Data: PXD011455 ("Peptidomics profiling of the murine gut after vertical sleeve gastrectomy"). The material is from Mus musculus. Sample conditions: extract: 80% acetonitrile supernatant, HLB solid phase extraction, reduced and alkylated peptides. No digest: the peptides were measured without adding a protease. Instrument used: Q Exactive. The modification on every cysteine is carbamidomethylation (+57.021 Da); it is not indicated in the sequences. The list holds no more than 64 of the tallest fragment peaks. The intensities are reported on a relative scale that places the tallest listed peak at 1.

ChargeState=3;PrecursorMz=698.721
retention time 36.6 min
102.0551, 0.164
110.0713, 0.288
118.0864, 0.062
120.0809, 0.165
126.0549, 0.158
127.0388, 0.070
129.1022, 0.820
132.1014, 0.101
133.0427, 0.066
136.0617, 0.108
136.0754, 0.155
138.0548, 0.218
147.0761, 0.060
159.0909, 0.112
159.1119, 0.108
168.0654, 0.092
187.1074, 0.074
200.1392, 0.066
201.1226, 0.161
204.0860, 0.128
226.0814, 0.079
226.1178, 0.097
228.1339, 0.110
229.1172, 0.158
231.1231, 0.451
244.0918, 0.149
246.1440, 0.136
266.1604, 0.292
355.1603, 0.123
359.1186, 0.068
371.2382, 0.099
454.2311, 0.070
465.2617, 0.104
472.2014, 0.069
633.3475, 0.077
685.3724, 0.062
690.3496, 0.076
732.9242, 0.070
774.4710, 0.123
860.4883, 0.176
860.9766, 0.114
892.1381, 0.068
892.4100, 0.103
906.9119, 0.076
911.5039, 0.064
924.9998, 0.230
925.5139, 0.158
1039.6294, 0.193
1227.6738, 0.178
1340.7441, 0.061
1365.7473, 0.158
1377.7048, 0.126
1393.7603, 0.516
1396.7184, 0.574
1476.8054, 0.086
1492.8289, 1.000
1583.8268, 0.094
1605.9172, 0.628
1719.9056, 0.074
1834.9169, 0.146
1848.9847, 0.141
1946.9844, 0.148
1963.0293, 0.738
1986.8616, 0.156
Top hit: KHPIKHQGLPQEVLNENL
Conf.: 90%
Competing matches: none in contention
Mods: none | Molecular formula: C93H152N28O27 | Matched intensity: 47% | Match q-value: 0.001 | Order not fixed by the main ion series: K1-H2, P3-L9, P10-E12
Fragment matches:
  102.06 imm. E
  110.07 imm. H
  132.10 y_1+
  226.08 int. NE-H2O
  226.12 int. PQ
  228.13 y_2-H2O+
  229.12 y_2-NH3+
  244.09 int. NE
  246.14 y_2+
  266.16 b_2+
  355.16 int. PQE
  454.23 int. PQEV
  472.20 y_4-NH3+
  860.49 b_15++
  925.00 b_16++
  1039.63 b_9+
  1393.76 b_12+
  1492.83 b_13+
  1605.92 b_14+
  1848.98 b_16+
  1963.03 b_17+